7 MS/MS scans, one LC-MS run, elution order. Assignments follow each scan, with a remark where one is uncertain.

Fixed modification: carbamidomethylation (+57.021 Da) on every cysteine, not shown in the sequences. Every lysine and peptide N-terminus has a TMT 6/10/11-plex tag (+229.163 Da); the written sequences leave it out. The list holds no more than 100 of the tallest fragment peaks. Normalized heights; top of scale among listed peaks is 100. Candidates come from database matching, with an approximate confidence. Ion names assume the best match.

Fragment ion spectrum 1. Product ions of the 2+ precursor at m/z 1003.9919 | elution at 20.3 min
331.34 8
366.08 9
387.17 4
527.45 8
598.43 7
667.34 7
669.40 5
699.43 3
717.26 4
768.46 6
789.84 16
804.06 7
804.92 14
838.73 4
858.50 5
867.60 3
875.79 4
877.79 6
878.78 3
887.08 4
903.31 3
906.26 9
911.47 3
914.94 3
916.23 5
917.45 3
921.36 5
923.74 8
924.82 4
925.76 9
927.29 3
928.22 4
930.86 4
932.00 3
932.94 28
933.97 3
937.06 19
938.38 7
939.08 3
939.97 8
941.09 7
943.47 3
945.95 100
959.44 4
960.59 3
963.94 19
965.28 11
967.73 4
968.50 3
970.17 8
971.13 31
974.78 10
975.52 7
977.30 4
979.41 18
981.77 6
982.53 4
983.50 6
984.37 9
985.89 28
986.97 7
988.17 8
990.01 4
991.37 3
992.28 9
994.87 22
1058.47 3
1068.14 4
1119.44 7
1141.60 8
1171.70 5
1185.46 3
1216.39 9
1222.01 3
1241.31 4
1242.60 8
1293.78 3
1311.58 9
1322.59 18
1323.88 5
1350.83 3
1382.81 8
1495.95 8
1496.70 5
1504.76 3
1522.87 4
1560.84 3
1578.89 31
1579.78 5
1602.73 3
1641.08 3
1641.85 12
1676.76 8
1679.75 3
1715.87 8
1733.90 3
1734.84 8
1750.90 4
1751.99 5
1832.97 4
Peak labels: y3 +PDR = 387.17, y7 = 717.26, y11 = 1141.60, y12 +T = 1242.60, y16 = 1676.76, b1 +T = 331.34, b3 +PV = 527.45, b4 +A = 598.43, b16 = 1832.97, y7-H2O = 699.43, y13-H3PO4 = 1311.58, y14-H3PO4 = 1382.81, y16-H3PO4 = 1578.89, y16-H3PO4++ = 789.84, b5-H3PO4 = 667.34, b6-H3PO4 = 768.46, b9-H2O = 1185.46, b12-H3PO4 = 1350.83, b14-H3PO4 = 1522.87, b14-H2O = 1602.73, b16-H3PO4 = 1734.84, a7 = 975.52, prec-H2O++ = 994.87
Plausible peptides:
  TPVAS[+79.9663]THSISSAATPDR	0.75
  TPVASTHS[+79.9663]ISSAATPDR	0.15
  TPVAST[+79.9663]HSISSAATPDR	0.05
Protein: MAP/microtubule affinity-regulating kinase 3 (MARK3, P27448)
Precursor neutral mass: 2005.969 Da

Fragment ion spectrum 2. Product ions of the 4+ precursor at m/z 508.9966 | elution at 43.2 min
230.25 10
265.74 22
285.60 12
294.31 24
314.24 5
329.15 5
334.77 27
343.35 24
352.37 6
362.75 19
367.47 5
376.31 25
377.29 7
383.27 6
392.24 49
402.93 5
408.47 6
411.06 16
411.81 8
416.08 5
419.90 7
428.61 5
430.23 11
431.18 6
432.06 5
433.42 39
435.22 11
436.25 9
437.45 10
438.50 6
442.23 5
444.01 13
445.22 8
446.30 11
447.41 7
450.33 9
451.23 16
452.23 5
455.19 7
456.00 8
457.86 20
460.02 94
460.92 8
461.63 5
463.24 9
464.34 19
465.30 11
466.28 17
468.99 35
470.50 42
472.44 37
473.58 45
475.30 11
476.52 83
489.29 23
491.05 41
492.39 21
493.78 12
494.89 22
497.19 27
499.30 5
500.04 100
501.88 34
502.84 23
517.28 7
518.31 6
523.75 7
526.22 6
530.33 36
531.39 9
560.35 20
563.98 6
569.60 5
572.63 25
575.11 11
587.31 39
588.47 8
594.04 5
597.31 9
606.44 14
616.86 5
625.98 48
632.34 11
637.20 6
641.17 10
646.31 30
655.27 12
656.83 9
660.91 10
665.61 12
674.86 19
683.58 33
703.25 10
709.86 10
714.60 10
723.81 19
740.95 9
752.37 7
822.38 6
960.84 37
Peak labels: y1 +K = 376.31, y2 +G = 433.42, y3 +P = 530.33, y4 +G = 587.31, y4++ = 294.31, y8++ = 560.35, y9++ +M = 625.98, y10++ +D = 683.58, y11++ +D = 740.95, b3++ +RS[+79.9663]D = 334.77, b4++ +D = 392.24, b5++ +M = 457.86, b8++ +FTF = 655.27, b9++ +H = 723.81, b2-H3PO4 = 455.19, b4-H3PO4++ = 343.35, b8-H3PO4++ = 606.44, b11-H3PO4+++ or b10+++ = 501.88, y1 isotope = 377.29, y4 isotope = 588.47
Plausible peptides:
  RS[+79.9663]DDMFTFHGPGK	0.99
Formula: C81[13C]8H136N21[15N]2O27PS
Protein: E3 SUMO-protein ligase RanBP2 (RANBP2, P49792)
Precursor neutral mass: 2031.957 Da
Stretches of unproven order: R1-S2, F6-F8

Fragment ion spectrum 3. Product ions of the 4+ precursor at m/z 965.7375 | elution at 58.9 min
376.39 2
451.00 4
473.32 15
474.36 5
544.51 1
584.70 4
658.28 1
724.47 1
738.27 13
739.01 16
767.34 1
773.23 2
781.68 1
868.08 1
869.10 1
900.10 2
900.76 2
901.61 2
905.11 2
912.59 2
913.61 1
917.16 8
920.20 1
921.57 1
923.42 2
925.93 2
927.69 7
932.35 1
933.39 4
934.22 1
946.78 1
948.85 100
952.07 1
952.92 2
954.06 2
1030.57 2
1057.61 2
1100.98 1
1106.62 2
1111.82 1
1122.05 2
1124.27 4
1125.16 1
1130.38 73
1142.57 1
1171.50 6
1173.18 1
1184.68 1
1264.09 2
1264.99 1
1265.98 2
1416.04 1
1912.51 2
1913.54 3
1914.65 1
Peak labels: y2 +PK = 473.32, y7 = 1030.57, b4++ = 451.00, b17++ = 1171.50, b7-H3PO4++ = 584.70, b10-H3PO4++ or b9++ = 738.27, y2 isotope = 474.36
Plausible peptides:
  SILKPST[+79.9663]PIPPQEGEEVGESSEEQDNAPK	0.50
  SILKPS[+79.9663]TPIPPQEGEEVGESSEEQDNAPK	0.35
  S[+79.9663]ILKPSTPIPPQEGEEVGESSEEQDNAPK	0.10
Protein: Tight junction protein 2 (TJP2, Q9UDY2)
Precursor neutral mass: 3858.921 Da

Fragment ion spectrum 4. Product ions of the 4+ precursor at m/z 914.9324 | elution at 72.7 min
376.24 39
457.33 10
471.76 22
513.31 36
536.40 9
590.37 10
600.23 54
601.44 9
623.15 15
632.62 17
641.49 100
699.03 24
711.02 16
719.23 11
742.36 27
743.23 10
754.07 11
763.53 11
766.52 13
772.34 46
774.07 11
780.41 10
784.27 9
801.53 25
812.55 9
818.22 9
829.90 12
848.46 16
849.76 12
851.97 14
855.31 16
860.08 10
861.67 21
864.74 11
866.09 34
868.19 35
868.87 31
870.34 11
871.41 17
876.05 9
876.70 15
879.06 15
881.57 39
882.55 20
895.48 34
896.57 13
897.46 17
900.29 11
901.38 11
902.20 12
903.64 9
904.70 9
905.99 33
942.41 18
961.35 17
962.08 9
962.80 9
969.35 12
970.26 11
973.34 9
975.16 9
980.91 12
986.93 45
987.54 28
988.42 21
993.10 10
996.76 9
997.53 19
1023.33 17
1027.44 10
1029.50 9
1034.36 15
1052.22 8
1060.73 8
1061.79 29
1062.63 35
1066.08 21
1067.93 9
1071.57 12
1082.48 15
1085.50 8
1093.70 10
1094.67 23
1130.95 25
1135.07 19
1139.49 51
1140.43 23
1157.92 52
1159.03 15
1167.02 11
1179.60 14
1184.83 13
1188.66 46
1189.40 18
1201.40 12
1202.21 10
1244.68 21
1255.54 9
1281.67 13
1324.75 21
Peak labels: y1 +K = 376.24, y2 +H = 513.31, y3 +Q = 641.49, y4 +T = 742.36, y5 +E = 871.41, y6 +A = 942.41, y7 +E = 1071.57, y9 +PL = 1281.67, y16++ = 997.53, y17++ +H = 1066.08, y19++ +PS = 1157.92, y19+++ = 772.34, b9 = 1255.54, b15++ = 904.70, b19++ = 1130.95, b20++ +D = 1188.66, b4-H3PO4 = 600.23, b15-H2O++ = 895.48, b20-H3PO4++ = 1139.49, b16++ or b17-H3PO4++ = 961.35, b10-H3PO4 or b22-H3PO4++ = 1244.68, y4 isotope = 743.23
Plausible peptides:
  TEAS[+79.9663]PESMLSPSHGSNPIEDPLEAETQHK	0.75
  T[+79.9663]EASPESMLSPSHGSNPIEDPLEAETQHK	0.10
  TEASPES[+79.9663]MLSPSHGSNPIEDPLEAETQHK	0.05
Protein: Bromodomain-containing protein 8 (BRD8, Q9H0E9)
Precursor neutral mass: 3655.700 Da

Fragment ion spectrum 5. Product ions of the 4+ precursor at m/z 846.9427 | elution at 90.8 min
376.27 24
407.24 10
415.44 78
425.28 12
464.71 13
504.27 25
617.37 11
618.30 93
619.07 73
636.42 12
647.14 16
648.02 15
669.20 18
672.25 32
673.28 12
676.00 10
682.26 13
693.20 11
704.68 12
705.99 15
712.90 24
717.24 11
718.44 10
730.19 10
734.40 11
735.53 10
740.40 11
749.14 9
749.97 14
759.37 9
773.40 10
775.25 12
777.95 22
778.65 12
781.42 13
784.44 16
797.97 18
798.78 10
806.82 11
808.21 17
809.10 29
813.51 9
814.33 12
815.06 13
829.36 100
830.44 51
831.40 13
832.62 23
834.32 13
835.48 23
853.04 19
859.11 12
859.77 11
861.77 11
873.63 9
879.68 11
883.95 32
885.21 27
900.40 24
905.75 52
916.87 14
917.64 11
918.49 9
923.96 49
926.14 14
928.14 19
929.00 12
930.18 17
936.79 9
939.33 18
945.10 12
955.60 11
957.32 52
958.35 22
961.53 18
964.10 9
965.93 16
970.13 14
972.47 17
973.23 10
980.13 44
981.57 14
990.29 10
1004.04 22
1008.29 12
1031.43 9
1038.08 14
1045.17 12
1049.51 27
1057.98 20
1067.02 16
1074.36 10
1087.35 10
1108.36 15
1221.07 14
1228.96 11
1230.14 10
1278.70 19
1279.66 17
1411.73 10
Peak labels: y1 +K = 376.27, y2 +Q = 504.27, y3 +I = 617.37, y5 +PD = 829.36, y5++ = 415.44, y9++ = 618.30, y18++ = 1087.35, b4 = 672.25, b7 +PST = 957.32, b17++ = 981.57, b15-H3PO4++ or b14++ = 832.62, b4 isotope = 673.28, y5 isotope = 830.44, b7 isotope = 958.35
Plausible peptides:
  SPEEPSTPGTVVSS[+79.9663]PSISTPPIVPDIQK	0.35
  SPEEPSTPGTVVS[+79.9663]SPSISTPPIVPDIQK	0.15
  SPEEPSTPGT[+79.9663]VVSSPSISTPPIVPDIQK	0.10
  SPEEPST[+79.9663]PGTVVSSPSISTPPIVPDIQK	0.05
Precursor neutral mass: 3383.742 Da

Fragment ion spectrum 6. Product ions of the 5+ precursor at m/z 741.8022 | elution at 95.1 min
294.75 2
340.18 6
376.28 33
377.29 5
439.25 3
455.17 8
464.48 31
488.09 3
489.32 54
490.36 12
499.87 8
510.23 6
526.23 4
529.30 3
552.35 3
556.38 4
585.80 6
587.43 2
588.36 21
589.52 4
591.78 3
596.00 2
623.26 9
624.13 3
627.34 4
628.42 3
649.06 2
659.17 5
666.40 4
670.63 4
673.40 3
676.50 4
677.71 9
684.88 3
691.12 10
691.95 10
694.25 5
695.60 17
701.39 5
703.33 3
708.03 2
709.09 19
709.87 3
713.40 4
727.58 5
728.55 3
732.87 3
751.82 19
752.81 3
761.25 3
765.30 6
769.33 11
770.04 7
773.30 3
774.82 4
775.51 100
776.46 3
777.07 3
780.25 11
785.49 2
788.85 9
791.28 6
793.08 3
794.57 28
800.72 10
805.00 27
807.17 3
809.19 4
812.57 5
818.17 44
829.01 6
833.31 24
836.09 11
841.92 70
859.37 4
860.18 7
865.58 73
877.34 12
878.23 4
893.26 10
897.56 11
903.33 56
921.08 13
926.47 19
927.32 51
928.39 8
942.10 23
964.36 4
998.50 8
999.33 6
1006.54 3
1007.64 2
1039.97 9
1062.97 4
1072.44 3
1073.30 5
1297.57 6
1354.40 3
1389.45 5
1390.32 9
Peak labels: y1 +K = 376.28, y2 +I = 489.32, y3 +V = 588.36, y4 +I = 701.39, y6 +PE = 927.32, y6++ = 464.48, y7 +A = 998.50, b10++ = 841.92, b11++ +A = 877.34, b12++ +E = 942.10, b14++ +NQ = 1062.97, b20++ = 1297.57, b8-H3PO4++ = 684.88, b10-H3PO4++ = 793.08, b12-H3PO4++ = 893.26, y1 isotope = 377.29, y2 isotope = 490.36, y3 isotope = 589.52, y6 isotope = 928.39
Plausible peptides:
  IKEEVLS[+79.9663]ESEAENQQAGAAALAPEIVIK	0.70
  IKEEVLSES[+79.9663]EAENQQAGAAALAPEIVIK	0.25
Protein: Anaphase-promoting complex subunit 4 (ANAPC4, Q9UJX5)
Precursor neutral mass: 3703.975 Da

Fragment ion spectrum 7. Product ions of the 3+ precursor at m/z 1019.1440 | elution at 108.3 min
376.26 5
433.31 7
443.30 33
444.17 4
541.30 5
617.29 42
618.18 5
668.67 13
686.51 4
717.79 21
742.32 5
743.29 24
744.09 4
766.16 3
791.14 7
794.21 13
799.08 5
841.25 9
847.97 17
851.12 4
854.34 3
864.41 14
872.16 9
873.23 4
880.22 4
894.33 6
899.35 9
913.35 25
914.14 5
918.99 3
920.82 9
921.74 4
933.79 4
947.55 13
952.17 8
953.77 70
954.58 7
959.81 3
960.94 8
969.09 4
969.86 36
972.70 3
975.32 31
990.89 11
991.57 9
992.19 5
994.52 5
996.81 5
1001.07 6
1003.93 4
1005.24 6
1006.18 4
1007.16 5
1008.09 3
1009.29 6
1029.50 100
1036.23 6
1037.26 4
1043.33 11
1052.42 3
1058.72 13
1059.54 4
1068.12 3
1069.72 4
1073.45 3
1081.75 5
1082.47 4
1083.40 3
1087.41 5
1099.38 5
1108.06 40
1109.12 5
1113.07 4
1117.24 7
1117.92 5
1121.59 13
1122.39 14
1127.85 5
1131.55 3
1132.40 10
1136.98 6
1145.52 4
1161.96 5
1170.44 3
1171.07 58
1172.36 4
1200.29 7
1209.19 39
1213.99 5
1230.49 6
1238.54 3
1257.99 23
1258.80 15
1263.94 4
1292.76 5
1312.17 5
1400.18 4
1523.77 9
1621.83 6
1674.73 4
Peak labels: y1 +K = 376.26, y2 +G = 433.31, y4 +PS = 617.29, y6 +GS[+79.9663] = 841.25, y9 +LFE = 1230.49, y12 +FLM = 1621.83, y18++ = 1131.55, y20++ +PR = 1257.99, b3 +SGS[+79.9663] = 541.30, b5 +PR = 794.21, b8 +PTE = 1121.59, b11++ +PTD = 717.79, b13++ +FL = 847.97, b14++ +M = 913.35, b15++ +L = 969.86, b16++ +F = 1043.33, b17++ +E = 1108.06, b21++ = 1312.17, y6-H3PO4 = 743.29, y9-H3PO4 = 1132.40, y12-H3PO4 = 1523.77, y15-H3PO4++ = 918.99, y18-H3PO4++ = 1082.47, y18-H2O++ = 1122.39, y21-H3PO4++ = 1292.76, b3-H3PO4 = 443.30, b7-NH3 = 975.32, b11-H3PO4++ = 668.67, b12-H3PO4++ = 742.32, b13-H3PO4++ = 799.08, b14-H3PO4++ = 864.41, b15-H3PO4++ = 920.82, b16-H3PO4++ = 994.52, b18-H3PO4++ = 1087.41, b19-H3PO4++ = 1171.07, y20-H3PO4++ or y19++ = 1209.19, b3-H3PO4 isotope = 444.17, y4 isotope = 618.18
Plausible peptides:
  SGS[+79.9663]PRPTEPTDFLMLFEGS[+79.9663]PSGK	0.90
  S[+79.9663]GSPRPTEPTDFLMLFEGS[+79.9663]PSGK	0.05
Formula: C123[13C]8H207N29[15N]2O46P2S
Protein: Centrosomal protein of 131 kDa (CEP131, Q9UPN4)
Precursor neutral mass: 3054.410 Da
Stretches of unproven order: S1-S3, P4-R5, P6-E8, P9-D11, F12-L13, G18-S19, P20-S21

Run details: Sample source (organism): Homo sapiens. Conditions of this sample: strain: HEK293T; material: cells; extract: phosphopeptide enrichment (Fe-NTA); fraction: 6. Cleaved with trypsin. Acquisition details: instrument Orbitrap Fusion Lumos, fragmentation CID. The fragment scans are low resolution (about ±0.5 m/z).